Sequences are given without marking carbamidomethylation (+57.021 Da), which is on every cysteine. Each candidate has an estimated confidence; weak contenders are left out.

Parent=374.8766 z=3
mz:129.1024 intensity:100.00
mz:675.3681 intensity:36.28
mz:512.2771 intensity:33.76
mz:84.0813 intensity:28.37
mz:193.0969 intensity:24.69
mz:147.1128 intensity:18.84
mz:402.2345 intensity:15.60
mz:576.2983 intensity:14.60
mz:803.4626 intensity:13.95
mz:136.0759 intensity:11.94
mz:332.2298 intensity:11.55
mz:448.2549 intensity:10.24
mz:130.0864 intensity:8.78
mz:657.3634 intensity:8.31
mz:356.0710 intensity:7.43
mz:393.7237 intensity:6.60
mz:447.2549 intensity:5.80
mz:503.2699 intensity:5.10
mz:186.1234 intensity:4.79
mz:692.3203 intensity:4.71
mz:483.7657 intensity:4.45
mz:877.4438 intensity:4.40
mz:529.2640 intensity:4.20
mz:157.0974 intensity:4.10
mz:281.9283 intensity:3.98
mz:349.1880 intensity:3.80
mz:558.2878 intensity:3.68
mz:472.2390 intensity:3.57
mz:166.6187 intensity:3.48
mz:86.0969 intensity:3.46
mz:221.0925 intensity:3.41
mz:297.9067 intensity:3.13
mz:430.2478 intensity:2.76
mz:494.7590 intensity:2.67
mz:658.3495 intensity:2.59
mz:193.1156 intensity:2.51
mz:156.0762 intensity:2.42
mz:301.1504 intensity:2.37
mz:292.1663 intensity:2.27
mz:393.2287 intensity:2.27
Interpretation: VGYKVEDGKK
Certainty: 0.99
Competing matches: nothing close
Formula: C50H83N13O16
Mass error: -0.1 ppm
Intensity explained: 91%
Backbone bonds with an ion: 8 of 9
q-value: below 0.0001
Source protein: Large ribosomal subunit protein uL24 (rplX, A0ABM5M3N0)
Protein positions: 81-90
Taxon: Bacillus atrophaeus
Residues the ladder does not order: G8-K9
Peak labels:
a2: 129.1024
y6: 675.3681
y9²⁺: 512.2771
Imm-K-NH3: 84.0813
int GY-CO: 193.0969
y1: 147.1128
y7²⁺: 402.2345
y5: 576.2983
y7: 803.4626
Imm-Y: 136.0759
y3: 332.2298
b4: 448.2549
y1-NH3: 130.0864
y6-H2O: 657.3634
y7-NH3²⁺: 393.7237
y4: 447.2549
y9-H2O²⁺: 503.2699
int GK: 186.1234
y8²⁺: 483.7657
b2: 157.0974
int GYK: 349.1880
y5-H2O: 558.2878
int KVED: 472.2390
y3²⁺: 166.6187
int GY: 221.0925
b4-H2O: 430.2478
b6-H2O: 658.3495
int DGK: 301.1504
a3: 292.1663
y7-H2O²⁺: 393.2287

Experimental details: The sample originates from Bacillus atrophaeus ATCC 9372. The sample: strain: ATCC 9372; material: spores; extract: SDS-PAGE single band, trypsin digest. The proteins underwent trypsin digestion. MS instrument: Q Exactive HF.